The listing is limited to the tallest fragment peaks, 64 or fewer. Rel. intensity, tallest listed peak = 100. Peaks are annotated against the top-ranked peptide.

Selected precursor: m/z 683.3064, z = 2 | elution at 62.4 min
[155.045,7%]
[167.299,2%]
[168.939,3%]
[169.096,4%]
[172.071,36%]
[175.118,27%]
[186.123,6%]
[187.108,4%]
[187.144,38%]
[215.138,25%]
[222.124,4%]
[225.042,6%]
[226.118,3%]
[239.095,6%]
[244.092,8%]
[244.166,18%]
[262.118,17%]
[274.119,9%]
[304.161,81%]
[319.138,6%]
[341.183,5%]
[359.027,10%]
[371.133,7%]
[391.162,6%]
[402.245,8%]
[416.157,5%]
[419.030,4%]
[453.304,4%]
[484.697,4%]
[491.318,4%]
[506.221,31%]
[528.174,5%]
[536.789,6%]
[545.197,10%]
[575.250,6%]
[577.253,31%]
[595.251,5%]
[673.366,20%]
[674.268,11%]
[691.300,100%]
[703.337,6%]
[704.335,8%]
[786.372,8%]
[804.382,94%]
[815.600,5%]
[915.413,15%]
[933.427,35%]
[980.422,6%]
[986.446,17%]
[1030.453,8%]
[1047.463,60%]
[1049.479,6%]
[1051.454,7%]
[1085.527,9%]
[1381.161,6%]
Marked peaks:
y1	175.118
y2	304.161
y4	506.221
y5	577.253
y6	691.300
y7	804.382
y8	933.427
y9	1047.463
b2	172.071
b3	319.138
y6-NH3	674.268
y7-H2O	786.372
y8-H2O	915.413
y9-NH3	1030.453
b2-NH3	155.045
b4-NH3	416.157
b5-NH3	545.197
internal NE	244.092
internal NF	262.118
internal FNE	391.162
Plausible peptides: {"GNFNELNASDER": "secure, 99%"}
Formula: C55H84N18O23
Share of listed intensity explained: 68%

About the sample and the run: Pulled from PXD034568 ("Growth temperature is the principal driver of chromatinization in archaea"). Sample details: organism: Methanomassiliicoccus luminyensis; strain: DSM 25720; material: cells; extract: whole cell extract; time: 10 days growth. Enzyme used for proteolysis: trypsin. Setup: Q Exactive, HCD.